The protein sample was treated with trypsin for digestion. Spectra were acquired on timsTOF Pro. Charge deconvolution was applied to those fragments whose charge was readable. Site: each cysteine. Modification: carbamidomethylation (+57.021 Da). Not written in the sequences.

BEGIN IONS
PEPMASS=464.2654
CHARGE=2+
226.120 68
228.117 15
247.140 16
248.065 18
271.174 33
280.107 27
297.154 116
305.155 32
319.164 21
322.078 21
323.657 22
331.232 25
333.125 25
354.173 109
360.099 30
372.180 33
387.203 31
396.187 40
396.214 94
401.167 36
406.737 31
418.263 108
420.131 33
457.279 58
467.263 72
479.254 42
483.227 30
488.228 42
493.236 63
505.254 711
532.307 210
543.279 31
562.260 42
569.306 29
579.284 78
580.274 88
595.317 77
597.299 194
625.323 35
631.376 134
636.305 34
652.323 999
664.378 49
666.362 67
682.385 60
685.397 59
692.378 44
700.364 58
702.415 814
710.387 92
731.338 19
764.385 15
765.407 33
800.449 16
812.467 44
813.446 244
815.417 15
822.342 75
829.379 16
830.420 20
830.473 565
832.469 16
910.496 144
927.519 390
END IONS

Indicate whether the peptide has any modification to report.
The answer is no.

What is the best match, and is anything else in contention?
PQAVNSIAK, secure, 99%

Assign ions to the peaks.
y7 702.415; y8 830.473; p 927.519; y8-NH3 813.446; y5 532.307; b6 597.299; y6 631.376; b3 297.154; y4 418.263; b7 710.387; b6-NH3 580.274; b6-H2O 579.284; b2 226.120; b5-NH3 493.236; a7 682.385; y7-NH3 685.397; b7-H2O 692.378; y8-H2O 812.467; y8-H2O++ 406.737; a6 569.306; y3 331.232; b8-NH3 764.385

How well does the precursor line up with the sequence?
Theoretical m/z = 464.2665, thus error = -2.5 ppm.

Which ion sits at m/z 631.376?
At m/z 631.376 the ion is y6, which denotes the last 6 residues (VNSIAK), charge 1+.

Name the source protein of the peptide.
Sorcin (SRI, P30626), residues 138 to 146.